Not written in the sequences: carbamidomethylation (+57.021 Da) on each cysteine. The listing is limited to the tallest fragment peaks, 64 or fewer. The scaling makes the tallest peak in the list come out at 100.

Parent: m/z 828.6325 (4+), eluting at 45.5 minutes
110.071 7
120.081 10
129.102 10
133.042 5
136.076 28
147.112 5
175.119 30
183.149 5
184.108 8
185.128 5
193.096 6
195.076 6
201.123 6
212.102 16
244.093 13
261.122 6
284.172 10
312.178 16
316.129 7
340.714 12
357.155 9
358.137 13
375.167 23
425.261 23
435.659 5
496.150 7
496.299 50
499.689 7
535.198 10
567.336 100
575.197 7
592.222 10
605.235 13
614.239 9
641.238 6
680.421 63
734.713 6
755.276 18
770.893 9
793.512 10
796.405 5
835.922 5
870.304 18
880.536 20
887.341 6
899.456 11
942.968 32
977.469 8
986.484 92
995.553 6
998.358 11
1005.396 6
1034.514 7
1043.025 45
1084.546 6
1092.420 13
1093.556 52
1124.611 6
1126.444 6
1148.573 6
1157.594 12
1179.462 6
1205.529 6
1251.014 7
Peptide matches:
* NPYCGYDQQTLSSQERMEEDSLLAALHR (95%)
Modified residues: only the fixed ones | Molecular formula: C138H215N41O50S2 | Mass error: +0.8 ppm | Explained intensity: 87% | Order not fixed by the main ion series: N1-P2, Q14-E15, R16-E18
Peak identities:
* 175.119 = y1
* 312.178 = y2
* 425.261 = y3
* 496.299 = y4
* 567.336 = y5
* 284.172 = y5^2
* 680.421 = y6
* 340.714 = y6^2
* 793.512 = y7
* 880.536 = y8
* 995.553 = y9
* 1124.611 = y10
* 770.893 = y13^2
* 899.456 = y15^2
* 942.968 = y16^2
* 986.484 = y17^2
* 1043.025 = y18^2
* 1093.556 = y19^2
* 1157.594 = y20^2
* 212.102 = b2
* 375.167 = b3
* 535.198 = b4
* 592.222 = b5
* 755.276 = b6
* 870.304 = b7
* 998.358 = b8
* 1126.444 = b9
* 977.469 = y17-18^2
* 1034.514 = y18-17^2
* 1084.546 = y19-18^2
* 1148.573 = y20-18^2
* 195.076 = b2-17
* 357.155 = b3-18
* 358.137 = b3-17
* 575.197 = b5-17
* 1251.014 = b21-18^2
* 184.108 = a2
* 185.128 = internal LA
* 201.123 = internal LS
* 244.093 = internal DQ
* 261.122 = internal PY
* 496.150 = internal CGYD
* 641.238 = internal PYCGY
* 110.071 = Imm-H
* 133.042 = Imm-C(cam)
* 136.076 = Imm-Y

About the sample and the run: Sample details: run type: standard. Fragmented by HCD. No biological sample was used; the peptides were synthesised.